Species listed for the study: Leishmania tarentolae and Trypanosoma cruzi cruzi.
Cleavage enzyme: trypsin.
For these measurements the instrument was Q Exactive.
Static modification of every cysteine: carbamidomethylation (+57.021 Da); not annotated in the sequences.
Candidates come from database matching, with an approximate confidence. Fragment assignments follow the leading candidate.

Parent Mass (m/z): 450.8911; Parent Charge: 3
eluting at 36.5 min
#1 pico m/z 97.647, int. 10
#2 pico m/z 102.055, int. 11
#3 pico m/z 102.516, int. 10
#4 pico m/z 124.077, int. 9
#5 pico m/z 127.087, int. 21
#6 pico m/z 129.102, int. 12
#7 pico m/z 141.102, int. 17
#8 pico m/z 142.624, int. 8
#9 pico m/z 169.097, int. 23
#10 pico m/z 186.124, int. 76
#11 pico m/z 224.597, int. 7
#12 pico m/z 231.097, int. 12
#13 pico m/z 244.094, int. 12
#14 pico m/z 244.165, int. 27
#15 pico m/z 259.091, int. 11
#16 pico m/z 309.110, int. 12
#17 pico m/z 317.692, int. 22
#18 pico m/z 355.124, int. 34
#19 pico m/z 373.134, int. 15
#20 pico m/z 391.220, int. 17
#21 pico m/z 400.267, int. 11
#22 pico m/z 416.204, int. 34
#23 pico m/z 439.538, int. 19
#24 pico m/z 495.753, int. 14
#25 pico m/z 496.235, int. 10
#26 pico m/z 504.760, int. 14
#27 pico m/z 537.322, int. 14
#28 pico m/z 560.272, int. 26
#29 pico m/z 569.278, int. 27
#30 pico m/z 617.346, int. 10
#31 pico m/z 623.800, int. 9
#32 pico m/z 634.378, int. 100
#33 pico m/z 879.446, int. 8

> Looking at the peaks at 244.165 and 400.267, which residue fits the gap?
A residue mass of 156.101, that of arginine (R), matches the observed gap of 156.102.

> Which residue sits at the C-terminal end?
K (lysine).

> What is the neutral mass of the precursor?
The neutral mass is 1349.651 Da, from (m/z − 1.00728) × 3.

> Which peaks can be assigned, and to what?
- y(5), 634.378
- a(2), 186.124
- internal EEN-H2O, 355.124
- y(2), 244.165
- y(9)(2+), 569.278
- y(9)-H2O(2+), 560.272
- y(5)(2+), 317.692
- internal PHR, 391.220
- internal EEN, 373.134
- y(8)-H2O(2+), 495.753
- y(8)(2+), 504.760
- y(4), 537.322
- internal EN, 244.094
- internal EE-CO, 231.097
- y(1)-H2O, 129.102
- imm. E, 102.055
- internal EE, 259.091
- y(3), 400.267
- y(8)-NH3(2+), 496.235
- y(5)-NH3, 617.346
- y(7), 879.446

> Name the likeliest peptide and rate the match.
NVEENMPHRPK
Estimated probability: 0.99

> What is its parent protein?
Putative ribosomal protein L2 (C3747_31g178, A0A2V2X2X6, Trypanosoma cruzi), residues 343 to 353; number of other genes with the same peptide: 2.